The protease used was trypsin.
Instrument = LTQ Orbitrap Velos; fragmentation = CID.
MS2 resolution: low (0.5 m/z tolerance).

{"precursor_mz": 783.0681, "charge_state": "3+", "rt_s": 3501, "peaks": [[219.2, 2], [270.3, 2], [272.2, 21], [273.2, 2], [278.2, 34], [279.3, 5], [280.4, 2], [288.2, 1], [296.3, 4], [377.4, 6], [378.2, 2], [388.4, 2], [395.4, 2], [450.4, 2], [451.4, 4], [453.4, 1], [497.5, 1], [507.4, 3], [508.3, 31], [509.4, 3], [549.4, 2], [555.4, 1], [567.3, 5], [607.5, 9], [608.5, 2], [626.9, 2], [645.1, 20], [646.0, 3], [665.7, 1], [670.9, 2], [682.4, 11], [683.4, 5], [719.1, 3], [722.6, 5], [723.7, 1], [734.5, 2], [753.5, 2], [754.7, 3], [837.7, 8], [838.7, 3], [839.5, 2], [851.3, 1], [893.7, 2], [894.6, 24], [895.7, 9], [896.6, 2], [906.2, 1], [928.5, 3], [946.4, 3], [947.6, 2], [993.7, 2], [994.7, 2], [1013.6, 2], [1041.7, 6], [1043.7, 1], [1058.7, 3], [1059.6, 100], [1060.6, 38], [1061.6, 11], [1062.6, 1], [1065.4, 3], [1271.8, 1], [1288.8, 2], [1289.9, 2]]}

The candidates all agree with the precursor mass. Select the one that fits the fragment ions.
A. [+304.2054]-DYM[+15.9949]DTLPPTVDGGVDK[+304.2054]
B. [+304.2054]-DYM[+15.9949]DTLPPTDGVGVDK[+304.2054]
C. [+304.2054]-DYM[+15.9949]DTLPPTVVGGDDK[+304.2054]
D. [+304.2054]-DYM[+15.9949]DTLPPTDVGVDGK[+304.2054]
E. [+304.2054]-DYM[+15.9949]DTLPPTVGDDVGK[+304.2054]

Answer: E ([+304.2054]-DYM[+15.9949]DTLPPTVGDDVGK[+304.2054]). Matched b and y fragment ions: 10 for A, 9 for B, 8 for C, 9 for D and 12 for E.

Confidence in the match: confident
Interpreted peaks: 451.4 = y1, 508.3 = y2, 509.4 = y2 M+1, 607.5 = y3, 608.5 = y3 M+1, 645.1 = y10++, 722.6 = y4, 723.7 = y4 M+1, 837.7 = y5, 838.7 = y5 M+1, 894.6 = y6, 895.7 = y6 M+1, 928.5 = b5-H2O, 946.4 = b5, 947.6 = b5 M+1, 1059.6 = b6, 1060.6 = b6 M+1, 1288.8 = y10